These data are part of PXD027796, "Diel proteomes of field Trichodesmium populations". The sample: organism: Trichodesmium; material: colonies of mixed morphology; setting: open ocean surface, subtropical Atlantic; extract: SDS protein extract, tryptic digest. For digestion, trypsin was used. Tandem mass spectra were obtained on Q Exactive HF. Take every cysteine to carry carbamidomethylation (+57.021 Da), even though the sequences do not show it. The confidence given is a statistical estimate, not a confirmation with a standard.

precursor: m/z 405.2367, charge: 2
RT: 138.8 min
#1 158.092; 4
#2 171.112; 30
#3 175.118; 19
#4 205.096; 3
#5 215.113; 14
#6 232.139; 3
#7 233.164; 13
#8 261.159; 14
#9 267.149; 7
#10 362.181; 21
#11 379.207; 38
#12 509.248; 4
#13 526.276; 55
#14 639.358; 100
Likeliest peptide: GLLFFGR
Estimated confidence: 99%
Modifications: none | Molecular formula: C40H60N10O8 | Matched intensity: 98% | Bonds covered: 5 of 6 | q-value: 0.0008 | Order not shown by the fragments: G1-L2
Fragment ions:
#1 158.092; 4 y1-17
#2 171.112; 30 b2
#3 175.118; 19 y1
#4 205.096; 3 internal-FG
#5 215.113; 14 y2-17
#6 232.139; 3 y2
#7 233.164; 13 internal-LF-28
#8 261.159; 14 internal-LF
#9 267.149; 7 unassigned
#10 362.181; 21 y3-17
#11 379.207; 38 y3
#12 509.248; 4 y4-17
#13 526.276; 55 y4
#14 639.358; 100 y5